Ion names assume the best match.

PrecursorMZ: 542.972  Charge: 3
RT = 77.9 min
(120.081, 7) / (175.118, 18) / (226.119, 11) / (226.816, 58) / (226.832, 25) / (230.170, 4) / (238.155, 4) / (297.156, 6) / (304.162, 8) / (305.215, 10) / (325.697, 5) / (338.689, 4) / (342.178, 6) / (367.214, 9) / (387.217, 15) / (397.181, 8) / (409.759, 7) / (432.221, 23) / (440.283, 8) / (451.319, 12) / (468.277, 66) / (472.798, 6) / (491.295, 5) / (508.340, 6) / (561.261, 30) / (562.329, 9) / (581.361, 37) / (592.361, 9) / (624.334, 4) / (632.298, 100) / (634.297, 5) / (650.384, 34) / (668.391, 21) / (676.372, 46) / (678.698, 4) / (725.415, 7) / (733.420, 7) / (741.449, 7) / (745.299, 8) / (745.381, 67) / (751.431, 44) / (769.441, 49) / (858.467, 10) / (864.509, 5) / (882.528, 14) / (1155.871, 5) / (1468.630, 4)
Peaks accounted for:
| m/z | ion |
|---|---|
| 175.118 | y1 +R |
| 304.162 | y2 +E |
| 432.221 | y3 +Q |
| 561.261 | y4 +E |
| 632.298 | y5 +A |
| 745.381 | y6 +L |
| 858.467 | y7 +L |
| 387.217 | y10³⁺ +LST |
| 468.277 | b1 +[+304.2071]-Y |
| 581.361 | b2 +L |
| 668.391 | b3 +S |
| 769.441 | b4 +T |
| 882.528 | b5 +L |
| 650.384 | b3-H2O |
| 751.431 | b4-H2O |
| 864.509 | b5-H2O |
| 440.283 | a1 |
| 741.449 | a4 |
| 305.215 | intact tag |
Assignment: [+304.2071]-YLSTLLAEQER
P(correct): 0.99
Could also be: none close
PTMs: a TMTpro tag on the N-terminus; Formula: C66[13C]7H120N16[15N]2O23; Monoisotopic mass: 1625.8949 Da; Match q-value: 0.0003; Protein match: cysteine synthase (Bd1710, Q6MMC6); Location: 299-309; Protein's organism: Bdellovibrio bacteriovorus; Order not fixed by the main ion series: none

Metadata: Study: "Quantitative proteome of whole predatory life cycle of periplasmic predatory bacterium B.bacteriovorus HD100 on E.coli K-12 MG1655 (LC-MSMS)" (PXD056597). The sample is from Bdellovibrio bacteriovorus HD100. Sample details: strain: HD100 and K-12 MG1655; material: cell pellet; genotype: wild type; medium: Ca/HEPES buffer. The proteins underwent trypsin digestion. Run on Orbitrap Fusion Lumos.